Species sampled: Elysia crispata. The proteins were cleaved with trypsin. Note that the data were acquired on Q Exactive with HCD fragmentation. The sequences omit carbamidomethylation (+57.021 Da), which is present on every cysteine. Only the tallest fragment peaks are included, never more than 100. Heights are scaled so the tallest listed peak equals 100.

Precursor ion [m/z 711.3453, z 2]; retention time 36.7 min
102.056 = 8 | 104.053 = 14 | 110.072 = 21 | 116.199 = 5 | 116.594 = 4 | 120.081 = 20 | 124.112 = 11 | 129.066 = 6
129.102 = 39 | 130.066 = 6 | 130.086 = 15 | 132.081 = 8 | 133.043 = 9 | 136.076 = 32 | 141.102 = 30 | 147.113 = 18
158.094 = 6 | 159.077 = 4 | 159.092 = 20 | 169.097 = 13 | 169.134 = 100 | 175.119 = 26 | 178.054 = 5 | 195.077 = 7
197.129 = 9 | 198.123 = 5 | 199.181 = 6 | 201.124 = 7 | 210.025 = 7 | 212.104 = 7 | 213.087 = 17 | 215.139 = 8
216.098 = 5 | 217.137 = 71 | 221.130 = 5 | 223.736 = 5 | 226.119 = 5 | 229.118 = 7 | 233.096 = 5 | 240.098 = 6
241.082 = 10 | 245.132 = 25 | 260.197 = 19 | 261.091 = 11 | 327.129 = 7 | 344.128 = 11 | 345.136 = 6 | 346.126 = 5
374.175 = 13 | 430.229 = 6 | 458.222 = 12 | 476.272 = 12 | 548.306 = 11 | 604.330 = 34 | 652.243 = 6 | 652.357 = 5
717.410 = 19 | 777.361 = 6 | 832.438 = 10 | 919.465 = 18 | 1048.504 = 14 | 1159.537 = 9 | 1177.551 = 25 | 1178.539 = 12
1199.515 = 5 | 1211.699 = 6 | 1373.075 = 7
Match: LMEESDIGATDIK
Reliability: 0.99
Mods: none
Elemental formula: C59H100N14O24S
Calculated monoisotopic mass: 1420.6756 Da
Backbone bonds with an ion: 9 of 12
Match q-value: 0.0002
From protein: Spectrin alpha chain (RRG08_019058, A0AAE1A5N0)
Neutral mass: 1420.676 Da
Order not fixed by the main ion series: L1-M2, G8-A9, T10-D11
Fragment ions: {"imm. E": 102.056, "imm. M": 104.053, "y1-H2O": 129.102, "y1-NH3": 130.086, "y1": 147.113, "a2": 217.137, "b2": 245.132, "y2": 260.197, "int EES": 346.126, "b3": 374.175, "y4": 476.272, "y6": 604.330, "y7": 717.410, "y8": 832.438, "y9": 919.465, "y10": 1048.504, "y11-H2O": 1159.537, "y11": 1177.551}